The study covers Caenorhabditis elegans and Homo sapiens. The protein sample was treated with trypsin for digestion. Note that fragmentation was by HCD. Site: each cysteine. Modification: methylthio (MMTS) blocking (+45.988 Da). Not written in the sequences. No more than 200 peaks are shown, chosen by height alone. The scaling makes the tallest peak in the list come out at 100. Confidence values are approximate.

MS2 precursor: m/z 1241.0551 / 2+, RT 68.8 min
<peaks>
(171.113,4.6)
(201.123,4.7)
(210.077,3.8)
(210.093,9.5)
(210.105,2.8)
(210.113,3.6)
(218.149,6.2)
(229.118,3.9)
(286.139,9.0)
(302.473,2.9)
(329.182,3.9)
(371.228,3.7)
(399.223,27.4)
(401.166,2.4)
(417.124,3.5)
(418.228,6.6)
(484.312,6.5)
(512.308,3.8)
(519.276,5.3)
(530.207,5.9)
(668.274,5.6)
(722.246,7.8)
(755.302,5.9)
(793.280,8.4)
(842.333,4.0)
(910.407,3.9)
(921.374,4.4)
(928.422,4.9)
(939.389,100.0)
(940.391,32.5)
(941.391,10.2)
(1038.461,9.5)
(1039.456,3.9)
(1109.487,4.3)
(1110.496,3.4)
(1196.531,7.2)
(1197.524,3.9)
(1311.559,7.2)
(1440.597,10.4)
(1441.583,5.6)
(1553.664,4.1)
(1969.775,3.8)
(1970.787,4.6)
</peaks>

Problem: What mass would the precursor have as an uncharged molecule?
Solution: Neutral mass = 2 × (m/z − 1.00728) = 2480.096 Da.

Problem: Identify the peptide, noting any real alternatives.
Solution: LGLDIGDDEIEDSAVPSSCTAEAK
Match confidence: secure, 99%
Other candidates: none close

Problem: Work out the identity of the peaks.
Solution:
171.113: b2
201.123: y2-17
218.149: y2
229.118: LD internal
286.139: GLD internal
329.182: y3-18
371.228: a4
399.223: b4
401.166: DIGD internal
417.124: GDDE internal
418.228: y4
484.312: a5
512.308: b5
519.276: y5
668.274: y6
755.302: y7
842.333: y8
910.407: b9-18
921.374: y9-18
928.422: b9
939.389: y9
940.391: y9 iso1
941.391: y9 iso2
1038.461: y10
1039.456: y10 iso1
1109.487: y11
1110.496: y11 iso1
1196.531: y12
1311.559: y13
1440.597: y14
1553.664: y15
1969.775: y19
1970.787: y19 iso1

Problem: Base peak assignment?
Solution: The ion at m/z 939.389 is y9, corresponding to the last 9 residues (PSSCTAEAK), charge 1+.

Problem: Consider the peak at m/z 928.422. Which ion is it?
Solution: m/z 928.422: b9, the first 9 residues (LGLDIGDDE), charge 1+.

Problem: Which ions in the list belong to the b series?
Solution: b2, b4, b5 and b9.